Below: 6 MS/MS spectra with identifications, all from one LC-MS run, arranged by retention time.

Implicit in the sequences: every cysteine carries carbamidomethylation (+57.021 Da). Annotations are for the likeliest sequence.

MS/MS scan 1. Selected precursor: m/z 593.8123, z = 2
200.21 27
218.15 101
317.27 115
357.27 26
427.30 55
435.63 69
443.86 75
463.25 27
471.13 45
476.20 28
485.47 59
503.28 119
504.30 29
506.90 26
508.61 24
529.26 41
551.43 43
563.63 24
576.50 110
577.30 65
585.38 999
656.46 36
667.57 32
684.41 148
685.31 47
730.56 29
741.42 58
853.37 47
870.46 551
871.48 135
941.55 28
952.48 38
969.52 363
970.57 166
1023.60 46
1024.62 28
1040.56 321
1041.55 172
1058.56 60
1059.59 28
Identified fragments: 218.15 (y2); 317.27 (y3); 503.28 (y5); 730.56 (y7); 443.86 (y8++); 684.41 (b6); 741.42 (b7); 870.46 (b8); 969.52 (b9); 1040.56 (b10); 200.21 (y2-H2O); 853.37 (b8-NH3); 952.48 (b9-NH3); 1023.60 (b10-NH3); 656.46 (a6); 941.55 (a9); 504.30 (y5 iso1); 685.31 (b6 iso1); 871.48 (b8 iso1); 970.57 (b9 iso1); 1024.62 (b10-NH3 iso1); 1041.55 (b10 iso1)
Hits: {"NGERQVGEVAK": 0.99}

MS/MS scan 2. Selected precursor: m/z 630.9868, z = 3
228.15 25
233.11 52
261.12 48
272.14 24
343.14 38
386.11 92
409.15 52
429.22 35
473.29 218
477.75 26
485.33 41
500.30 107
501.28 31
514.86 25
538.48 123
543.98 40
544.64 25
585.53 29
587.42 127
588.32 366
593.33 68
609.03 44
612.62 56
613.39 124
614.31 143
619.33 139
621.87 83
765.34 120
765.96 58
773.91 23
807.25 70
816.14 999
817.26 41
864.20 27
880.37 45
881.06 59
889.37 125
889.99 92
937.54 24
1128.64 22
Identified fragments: 588.32 (y6); 409.15 (y8++); 477.75 (y9++); 816.14 (y15++); 889.37 (y16++); 261.12 (b2); 937.54 (b8); 773.91 (b14++); 880.37 (y16-H2O++); 587.42 (y16-H2O+++); 233.11 (a2)
Hits: {"IFTGYRAQHNDSVGPTK": 0.99}

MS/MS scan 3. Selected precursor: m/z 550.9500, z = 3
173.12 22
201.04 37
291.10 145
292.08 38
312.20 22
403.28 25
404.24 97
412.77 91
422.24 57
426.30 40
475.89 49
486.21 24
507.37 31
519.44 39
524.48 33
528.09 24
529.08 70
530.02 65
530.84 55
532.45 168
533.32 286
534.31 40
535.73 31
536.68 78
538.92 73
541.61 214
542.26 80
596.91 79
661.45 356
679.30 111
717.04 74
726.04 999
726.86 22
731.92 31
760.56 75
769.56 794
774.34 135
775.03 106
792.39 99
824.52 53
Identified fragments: 426.30 (y6++); 475.89 (y7++); 532.45 (y8++); 596.91 (y9++); 661.45 (y10++); 726.04 (y11++); 769.56 (y12++); 201.04 (b2); 422.24 (y3-NH3); 312.20 (b3-H2O); 679.30 (b11-H2O++); 173.12 (a2)
Hits: {"LSEEELVQQRYEK": 0.99}

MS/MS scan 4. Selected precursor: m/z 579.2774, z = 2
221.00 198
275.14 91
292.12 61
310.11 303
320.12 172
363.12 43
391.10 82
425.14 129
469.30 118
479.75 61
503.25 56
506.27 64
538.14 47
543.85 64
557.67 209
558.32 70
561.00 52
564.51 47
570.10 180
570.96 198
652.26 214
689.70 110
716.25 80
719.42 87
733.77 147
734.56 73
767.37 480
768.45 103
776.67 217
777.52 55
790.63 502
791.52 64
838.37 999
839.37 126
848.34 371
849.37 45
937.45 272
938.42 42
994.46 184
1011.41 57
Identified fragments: 310.11 (y2); 425.14 (y3); 538.14 (y4); 652.26 (y5); 767.37 (y6); 838.37 (y7); 937.45 (y8); 469.30 (y8++); 994.46 (y9); 221.00 (b2); 320.12 (b3); 391.10 (b4); 506.27 (b5); 848.34 (b8); 1011.41 (b9); 716.25 (b7-NH3); 363.12 (a4); 570.10 (prec-H2O++); 768.45 (y6 iso1); 839.37 (y7 iso1); 849.37 (b8 iso1); 938.42 (y8 iso1)
Hits: {"YGVADNIDYK": 0.99}

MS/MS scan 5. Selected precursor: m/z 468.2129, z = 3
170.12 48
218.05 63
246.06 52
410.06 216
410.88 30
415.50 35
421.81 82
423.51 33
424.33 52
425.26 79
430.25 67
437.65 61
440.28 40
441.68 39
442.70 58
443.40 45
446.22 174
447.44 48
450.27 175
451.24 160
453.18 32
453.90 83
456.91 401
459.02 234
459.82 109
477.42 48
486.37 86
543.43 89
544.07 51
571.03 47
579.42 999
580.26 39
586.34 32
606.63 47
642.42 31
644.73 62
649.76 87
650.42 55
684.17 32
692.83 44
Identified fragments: 421.81 (y7++); 486.37 (y8++); 579.42 (y9++); 246.06 (b2); 218.05 (a2)
Hits: {"NMWEIHDMAQK": 0.98}

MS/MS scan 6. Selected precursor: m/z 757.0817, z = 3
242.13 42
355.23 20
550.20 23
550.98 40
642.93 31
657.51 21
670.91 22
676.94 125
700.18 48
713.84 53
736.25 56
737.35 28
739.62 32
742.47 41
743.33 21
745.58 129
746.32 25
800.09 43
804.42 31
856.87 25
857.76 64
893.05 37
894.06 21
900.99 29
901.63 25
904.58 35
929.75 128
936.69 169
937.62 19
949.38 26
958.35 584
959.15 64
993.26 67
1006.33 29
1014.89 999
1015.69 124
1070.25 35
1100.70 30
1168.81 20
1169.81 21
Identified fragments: 642.93 (y12++); 736.25 (y13++); 800.09 (y14++); 857.76 (y15++); 900.99 (y16++); 929.75 (y17++); 958.35 (y18++); 1014.89 (y19++); 242.13 (b2); 355.23 (b3); 676.94 (y19+++ or b13-H2O++)
Hits: {"LQIGGSDQWGNITAGLELIRK": 0.90}

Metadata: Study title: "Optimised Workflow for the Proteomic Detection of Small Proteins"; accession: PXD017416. Origin (species): Bacillus subtilis subsp. subtilis str. 168. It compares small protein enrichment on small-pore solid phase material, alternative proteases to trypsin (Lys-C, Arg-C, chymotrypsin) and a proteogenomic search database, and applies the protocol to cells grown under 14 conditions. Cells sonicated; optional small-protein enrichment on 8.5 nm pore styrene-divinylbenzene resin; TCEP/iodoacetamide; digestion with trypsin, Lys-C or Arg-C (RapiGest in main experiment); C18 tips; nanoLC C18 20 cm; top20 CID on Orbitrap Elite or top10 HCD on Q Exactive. The digesting enzyme was trypsin. Fragmented using CID. Low-resolution MS/MS; allow 0.5 m/z on fragment masses.